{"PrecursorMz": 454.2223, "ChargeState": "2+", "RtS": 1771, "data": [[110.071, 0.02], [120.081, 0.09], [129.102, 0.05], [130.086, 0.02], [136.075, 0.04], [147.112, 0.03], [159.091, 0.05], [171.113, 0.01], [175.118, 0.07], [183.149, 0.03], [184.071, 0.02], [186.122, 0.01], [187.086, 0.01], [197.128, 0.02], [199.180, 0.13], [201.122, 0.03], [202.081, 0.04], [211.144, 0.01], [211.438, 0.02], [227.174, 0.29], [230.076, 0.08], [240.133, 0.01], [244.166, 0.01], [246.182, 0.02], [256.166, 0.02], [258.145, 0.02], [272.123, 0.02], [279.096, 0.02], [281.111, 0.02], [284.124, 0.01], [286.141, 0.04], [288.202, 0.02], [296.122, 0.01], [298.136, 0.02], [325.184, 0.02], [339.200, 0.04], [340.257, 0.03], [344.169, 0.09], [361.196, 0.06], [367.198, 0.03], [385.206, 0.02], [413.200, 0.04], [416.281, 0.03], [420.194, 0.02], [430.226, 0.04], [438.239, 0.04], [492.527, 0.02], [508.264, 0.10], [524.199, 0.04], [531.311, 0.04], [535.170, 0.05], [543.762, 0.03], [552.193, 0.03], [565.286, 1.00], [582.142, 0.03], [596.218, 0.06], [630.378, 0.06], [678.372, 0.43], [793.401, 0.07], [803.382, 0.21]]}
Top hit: NDIGFWR
Conf.: 0.99
Modified residues: none; Formula: C42H58N12O11; Calculated monoisotopic mass: 906.4348 Da; Error: -5.2 ppm; Intensity explained: 54%; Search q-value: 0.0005; Order not shown by the fragments: none
Marked peaks:
  565.286 y4
  678.372 y5
  508.264 y3
  344.169 y2-NH3
  120.081 Imm-F
  230.076 b2
  175.118 y1
  793.401 y6
  361.196 y2
  159.091 Imm-W
  202.081 a2
  286.141 int. DIG
  171.113 int. IG

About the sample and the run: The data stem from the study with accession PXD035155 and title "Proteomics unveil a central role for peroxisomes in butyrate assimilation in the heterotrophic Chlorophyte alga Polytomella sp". Sample: Polytomella sp. SAG 198.80. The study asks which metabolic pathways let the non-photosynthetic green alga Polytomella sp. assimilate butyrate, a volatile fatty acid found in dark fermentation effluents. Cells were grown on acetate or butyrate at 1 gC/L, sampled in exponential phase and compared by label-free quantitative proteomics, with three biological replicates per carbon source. Experimental condition: strain: SAG 198.80; material: cells; medium: HBP medium with butyrate (1 gC/L); time: exponential growth phase. The proteins underwent trypsin digestion. Measured on Q Exactive HF.